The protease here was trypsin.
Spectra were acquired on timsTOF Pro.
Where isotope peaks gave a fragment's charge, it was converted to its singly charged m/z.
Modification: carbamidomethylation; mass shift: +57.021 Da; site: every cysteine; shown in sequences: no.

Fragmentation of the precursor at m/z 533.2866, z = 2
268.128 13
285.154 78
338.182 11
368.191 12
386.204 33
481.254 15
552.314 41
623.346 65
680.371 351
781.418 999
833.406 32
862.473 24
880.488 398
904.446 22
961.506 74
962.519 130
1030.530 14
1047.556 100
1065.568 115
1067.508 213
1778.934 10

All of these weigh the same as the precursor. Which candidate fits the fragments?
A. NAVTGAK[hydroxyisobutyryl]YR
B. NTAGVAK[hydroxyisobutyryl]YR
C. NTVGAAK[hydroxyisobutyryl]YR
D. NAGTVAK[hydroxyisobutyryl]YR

A
b and y ions matched: 8 for A, 3 for B, 3 for C and 4 for D.

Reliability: highly likely, 90%
Peak labels: 781.418 is y_6, 880.488 is y_7, 680.371 is y_5, 1065.568 is precursor, 285.154 is b_3, 623.346 is y_4, 552.314 is y_3, 386.204 is b_4, 862.473 is y_7-H2O, 268.128 is b_3-NH3, 368.191 is b_4-H2O, 338.182 is y_2